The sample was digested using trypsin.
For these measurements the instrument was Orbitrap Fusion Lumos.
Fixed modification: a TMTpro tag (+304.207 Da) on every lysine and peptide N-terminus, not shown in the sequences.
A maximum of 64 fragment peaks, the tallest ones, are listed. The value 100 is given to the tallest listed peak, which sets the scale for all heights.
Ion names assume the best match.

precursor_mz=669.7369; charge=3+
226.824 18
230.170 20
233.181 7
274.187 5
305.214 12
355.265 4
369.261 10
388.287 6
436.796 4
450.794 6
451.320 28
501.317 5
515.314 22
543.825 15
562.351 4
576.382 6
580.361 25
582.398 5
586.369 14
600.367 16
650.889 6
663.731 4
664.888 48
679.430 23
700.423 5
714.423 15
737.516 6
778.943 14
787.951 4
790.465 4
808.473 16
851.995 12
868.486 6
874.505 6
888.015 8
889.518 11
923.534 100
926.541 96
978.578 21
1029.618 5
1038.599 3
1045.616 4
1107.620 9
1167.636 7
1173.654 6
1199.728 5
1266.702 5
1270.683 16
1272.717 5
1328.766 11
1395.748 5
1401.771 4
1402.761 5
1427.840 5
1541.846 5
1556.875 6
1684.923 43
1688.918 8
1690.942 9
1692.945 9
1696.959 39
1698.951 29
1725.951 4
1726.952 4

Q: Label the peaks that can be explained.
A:
y1 +K	451.320
y2 +E	580.361
y3 +V	679.430
y4 +E	808.473
y6 +GL	978.578
y7 +E	1107.620
y8 +Y	1270.683
b1 +K	737.516
b1 2+	369.261
b2 2+ +Y	450.794
b3 +E	1029.618
b3 2+	515.314
b4 2+ +G	543.825
b5 +L	1199.728
b5 2+	600.367
b6 +E	1328.766
b6 2+	664.888
b7 +V	1427.840
b7 2+	714.423
b8 +E	1556.875
b8 2+	778.943
y2-H2O	562.351
y4-H2O	790.465
p-H2O 3+	663.731
tag ion	305.214

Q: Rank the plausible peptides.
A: KYEGLEVEK 99%

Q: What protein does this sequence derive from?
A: Trigger factor (tig, Q6MH01), residues 119 to 127.

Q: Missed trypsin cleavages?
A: The count is 1, after K1.